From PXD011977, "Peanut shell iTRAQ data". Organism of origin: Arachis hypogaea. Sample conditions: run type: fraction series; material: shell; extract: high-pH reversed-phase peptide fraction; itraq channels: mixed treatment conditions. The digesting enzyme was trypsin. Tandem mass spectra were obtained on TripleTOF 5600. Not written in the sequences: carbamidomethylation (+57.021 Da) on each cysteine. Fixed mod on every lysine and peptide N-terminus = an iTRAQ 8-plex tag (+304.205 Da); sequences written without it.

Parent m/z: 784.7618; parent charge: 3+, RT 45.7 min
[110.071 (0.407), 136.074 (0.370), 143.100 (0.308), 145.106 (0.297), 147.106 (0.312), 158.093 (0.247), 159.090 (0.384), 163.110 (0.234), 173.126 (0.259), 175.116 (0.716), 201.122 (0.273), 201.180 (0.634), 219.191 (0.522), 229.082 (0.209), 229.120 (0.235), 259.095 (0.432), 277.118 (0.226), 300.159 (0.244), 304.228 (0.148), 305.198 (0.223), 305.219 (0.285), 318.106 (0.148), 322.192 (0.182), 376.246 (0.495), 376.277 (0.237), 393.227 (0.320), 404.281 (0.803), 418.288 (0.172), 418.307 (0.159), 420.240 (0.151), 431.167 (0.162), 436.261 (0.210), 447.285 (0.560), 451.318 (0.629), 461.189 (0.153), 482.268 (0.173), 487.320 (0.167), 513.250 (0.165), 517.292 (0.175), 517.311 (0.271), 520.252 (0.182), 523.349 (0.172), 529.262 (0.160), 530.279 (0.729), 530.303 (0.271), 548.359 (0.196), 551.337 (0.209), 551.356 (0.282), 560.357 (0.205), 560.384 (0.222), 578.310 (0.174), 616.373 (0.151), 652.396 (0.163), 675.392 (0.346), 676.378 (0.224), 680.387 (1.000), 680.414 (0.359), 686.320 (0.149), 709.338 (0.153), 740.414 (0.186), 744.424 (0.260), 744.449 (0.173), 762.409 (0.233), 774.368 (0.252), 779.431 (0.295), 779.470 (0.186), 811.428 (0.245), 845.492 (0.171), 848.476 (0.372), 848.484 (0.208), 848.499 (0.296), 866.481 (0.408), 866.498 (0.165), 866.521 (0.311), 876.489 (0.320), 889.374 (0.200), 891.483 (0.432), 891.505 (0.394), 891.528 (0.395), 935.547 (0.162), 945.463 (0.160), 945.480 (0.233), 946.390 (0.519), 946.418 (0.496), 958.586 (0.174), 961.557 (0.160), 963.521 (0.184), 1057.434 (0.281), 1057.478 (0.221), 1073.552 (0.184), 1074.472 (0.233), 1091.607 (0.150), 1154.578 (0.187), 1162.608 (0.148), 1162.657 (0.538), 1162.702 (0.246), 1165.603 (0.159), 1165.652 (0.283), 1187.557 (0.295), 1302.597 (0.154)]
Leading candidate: AAIDSNSQVGTIFQVLQTR - almost certain
Mods: only the fixed ones
Molecular formula: C95[13C]7H170N29[15N]O33
Calculated monoisotopic mass: 2351.2752 Da
Precursor mass error: -4.9 ppm
Bond coverage: 11 of 18
Matched peaks:
y_1-NH3: 158.093
y_1: 175.116
b_1: 376.246
b_2: 447.285
y_4: 517.311
y_5: 616.373
b_4: 675.392
y_6: 744.424
a_6: 848.476
b_6: 876.489
y_7: 891.505
b_7-H2O: 945.480
b_7: 963.521
b_8-H2O: 1073.552
y_10: 1162.657